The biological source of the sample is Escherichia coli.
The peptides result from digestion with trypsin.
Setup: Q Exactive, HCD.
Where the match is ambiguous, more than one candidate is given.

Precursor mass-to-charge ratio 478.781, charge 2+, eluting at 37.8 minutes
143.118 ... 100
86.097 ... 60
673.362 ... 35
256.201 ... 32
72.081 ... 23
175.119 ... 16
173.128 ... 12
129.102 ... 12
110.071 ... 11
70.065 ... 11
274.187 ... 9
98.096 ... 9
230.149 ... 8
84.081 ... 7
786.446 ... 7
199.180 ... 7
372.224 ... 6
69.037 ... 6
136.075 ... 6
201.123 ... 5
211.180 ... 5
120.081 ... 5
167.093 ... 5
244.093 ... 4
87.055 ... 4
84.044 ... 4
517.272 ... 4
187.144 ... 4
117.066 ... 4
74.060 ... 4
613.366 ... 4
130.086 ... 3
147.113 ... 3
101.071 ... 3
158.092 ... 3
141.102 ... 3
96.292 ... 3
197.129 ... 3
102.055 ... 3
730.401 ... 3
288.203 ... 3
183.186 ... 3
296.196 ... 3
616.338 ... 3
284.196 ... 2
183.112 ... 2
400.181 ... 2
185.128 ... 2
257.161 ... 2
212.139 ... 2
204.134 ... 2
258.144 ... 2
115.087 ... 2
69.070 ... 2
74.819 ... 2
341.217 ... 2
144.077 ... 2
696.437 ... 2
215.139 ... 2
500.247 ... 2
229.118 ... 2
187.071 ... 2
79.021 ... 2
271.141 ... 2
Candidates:
1. (+57.02)-LLGVNEVR | fairly confident, 90%
Modifications: carbamidomethylation on the N-terminus | Formula: C41H73N13O13 | Calculated monoisotopic mass: 955.5451 Da | Explained intensity: 65% | Protein's organism: Escherichia coli | Neutral mass: 955.547 Da
Marked peaks:
143.118 ... 100 = a1
86.097 ... 60 = Imm-L/I
673.362 ... 35 = y6
256.201 ... 32 = a2
72.081 ... 23 = Imm-V
175.119 ... 16 = y1
173.128 ... 12 = n/a
129.102 ... 12 = n/a
110.071 ... 11 = n/a
70.065 ... 11 = n/a
274.187 ... 9 = y2
98.096 ... 9 = n/a
230.149 ... 8 = n/a
84.081 ... 7 = n/a
786.446 ... 7 = y7
199.180 ... 7 = n/a
372.224 ... 6 = n/a
69.037 ... 6 = n/a
136.075 ... 6 = n/a
201.123 ... 5 = int EV-28
211.180 ... 5 = n/a
120.081 ... 5 = n/a
167.093 ... 5 = n/a
244.093 ... 4 = int NE
87.055 ... 4 = Imm-N
84.044 ... 4 = Imm-E-18
517.272 ... 4 = y4
187.144 ... 4 = n/a
117.066 ... 4 = n/a
74.060 ... 4 = n/a
613.366 ... 4 = n/a
130.086 ... 3 = n/a
147.113 ... 3 = n/a
101.071 ... 3 = n/a
158.092 ... 3 = y1-17
141.102 ... 3 = n/a
96.292 ... 3 = n/a
197.129 ... 3 = n/a
102.055 ... 3 = Imm-E
730.401 ... 3 = n/a
288.203 ... 3 = n/a
183.186 ... 3 = n/a
296.196 ... 3 = n/a
616.338 ... 3 = y5
284.196 ... 2 = b2
183.112 ... 2 = n/a
400.181 ... 2 = int GVNE
185.128 ... 2 = n/a
257.161 ... 2 = y2-17
212.139 ... 2 = n/a
204.134 ... 2 = n/a
258.144 ... 2 = n/a
115.087 ... 2 = n/a
69.070 ... 2 = n/a
74.819 ... 2 = n/a
341.217 ... 2 = b3
144.077 ... 2 = n/a
696.437 ... 2 = n/a
215.139 ... 2 = n/a
500.247 ... 2 = y4-17
229.118 ... 2 = int EV
187.071 ... 2 = n/a
79.021 ... 2 = n/a
271.141 ... 2 = int GVN